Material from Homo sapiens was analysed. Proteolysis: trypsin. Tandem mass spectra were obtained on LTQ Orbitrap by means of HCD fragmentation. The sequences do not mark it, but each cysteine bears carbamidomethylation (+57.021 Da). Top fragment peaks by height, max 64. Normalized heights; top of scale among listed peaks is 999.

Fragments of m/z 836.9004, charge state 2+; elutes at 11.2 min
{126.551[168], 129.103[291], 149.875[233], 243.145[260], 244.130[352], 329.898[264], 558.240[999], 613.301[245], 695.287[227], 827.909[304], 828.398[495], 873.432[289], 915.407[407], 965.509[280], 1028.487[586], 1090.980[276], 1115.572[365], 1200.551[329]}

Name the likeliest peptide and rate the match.
KNTETALDNKPCGPQ - 0.99

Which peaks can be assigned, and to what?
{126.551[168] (unknown), 129.103[291] (unknown), 149.875[233] (unknown), 243.145[260] (b2+), 244.130[352] (y2+), 329.898[264] (unknown), 558.240[999] (y5+), 613.301[245] (unknown), 695.287[227] (unknown), 827.909[304] (precursor-H2O++), 828.398[495] (precursor-NH3++), 873.432[289] (b8+), 915.407[407] (y8+), 965.509[280] (unknown), 1028.487[586] (y9+), 1090.980[276] (unknown), 1115.572[365] (b10+), 1200.551[329] (unknown)}

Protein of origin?
Histone-lysine N-methyltransferase EZH2 (EZH2, Q15910), residues 309 to 323.

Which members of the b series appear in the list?
b2, b8 and b10.